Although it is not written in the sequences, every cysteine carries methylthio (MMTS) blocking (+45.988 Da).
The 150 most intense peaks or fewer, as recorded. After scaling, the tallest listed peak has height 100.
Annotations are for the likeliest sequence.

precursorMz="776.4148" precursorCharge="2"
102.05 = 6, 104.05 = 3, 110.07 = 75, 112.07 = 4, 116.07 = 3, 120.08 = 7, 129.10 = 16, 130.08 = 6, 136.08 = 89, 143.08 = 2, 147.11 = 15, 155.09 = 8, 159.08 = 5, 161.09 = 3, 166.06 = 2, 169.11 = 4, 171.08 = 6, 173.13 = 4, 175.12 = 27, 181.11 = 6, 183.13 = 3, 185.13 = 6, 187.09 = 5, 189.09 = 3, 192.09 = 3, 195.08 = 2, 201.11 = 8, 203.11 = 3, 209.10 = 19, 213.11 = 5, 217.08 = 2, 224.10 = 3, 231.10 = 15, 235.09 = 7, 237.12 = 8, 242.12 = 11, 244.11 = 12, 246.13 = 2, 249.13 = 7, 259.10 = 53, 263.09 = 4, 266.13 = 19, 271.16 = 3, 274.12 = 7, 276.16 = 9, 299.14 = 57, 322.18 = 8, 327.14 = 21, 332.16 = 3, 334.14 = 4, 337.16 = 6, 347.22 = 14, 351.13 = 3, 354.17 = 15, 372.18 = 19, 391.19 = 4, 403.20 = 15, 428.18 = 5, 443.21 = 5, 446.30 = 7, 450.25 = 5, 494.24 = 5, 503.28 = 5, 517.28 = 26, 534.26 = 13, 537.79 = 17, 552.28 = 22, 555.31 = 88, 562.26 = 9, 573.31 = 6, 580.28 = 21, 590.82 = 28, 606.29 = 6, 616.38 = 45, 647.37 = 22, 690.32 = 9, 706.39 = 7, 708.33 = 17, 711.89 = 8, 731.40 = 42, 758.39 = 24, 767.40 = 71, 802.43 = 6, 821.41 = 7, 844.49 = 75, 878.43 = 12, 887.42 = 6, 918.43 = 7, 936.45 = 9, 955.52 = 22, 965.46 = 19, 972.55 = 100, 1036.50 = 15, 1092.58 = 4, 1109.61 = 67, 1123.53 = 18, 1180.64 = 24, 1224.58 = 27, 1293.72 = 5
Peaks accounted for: 175.12 (y1); 276.16 (y2); 616.38 (y5); 731.40 (y6); 844.49 (y7); 972.55 (y8); 1109.61 (y9); 555.31 (y9^2+); 1180.64 (y10); 590.82 (y10^2+); 1293.72 (y11); 647.37 (y11^2+); 711.89 (y12^2+); 372.18 (b3); 443.21 (b4); 580.28 (b5); 708.33 (b6); 821.41 (b7); 936.45 (b8); 955.52 (y8-NH3); 1092.58 (y9-NH3); 354.17 (b3-H2O); 562.26 (b5-H2O); 690.32 (b6-H2O); 918.43 (b8-H2O); 102.05 (a1); 231.10 (a2); 552.28 (a5); 767.40 (precursor-H2O^2+); 181.11 (int. AH-CO); 185.13 (int. LA); 209.10 (int. AH); 266.13 (int. HQ); 337.16 (int. AHQ); 450.25 (int. LAHQ); 494.24 (int. HQLD); 110.07 (Imm-H)
Candidates, best first:
#1 EELAHQLDVLQTR: 0.90
Chemical formula: C66H110N20O23; Calculated monoisotopic mass: 1550.8053 Da; Precursor neutral mass: 1550.815 Da; Order taken from the database: V9-Q11
Probably co-isolated: YYTSASGDEMVSLK/2 at m/z 775.86, with 428.18 (b3); 446.30 (y4); 878.43 (y8); 965.46 (y9); 1036.50 (y10); 1123.53 (y11); 1224.58 (y12)

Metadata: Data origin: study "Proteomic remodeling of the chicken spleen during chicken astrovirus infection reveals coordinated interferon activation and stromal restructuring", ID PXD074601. In terms of species, the sample is from Gallus gallus. The proteins underwent trypsin digestion. Analysis was carried out on Q Exactive.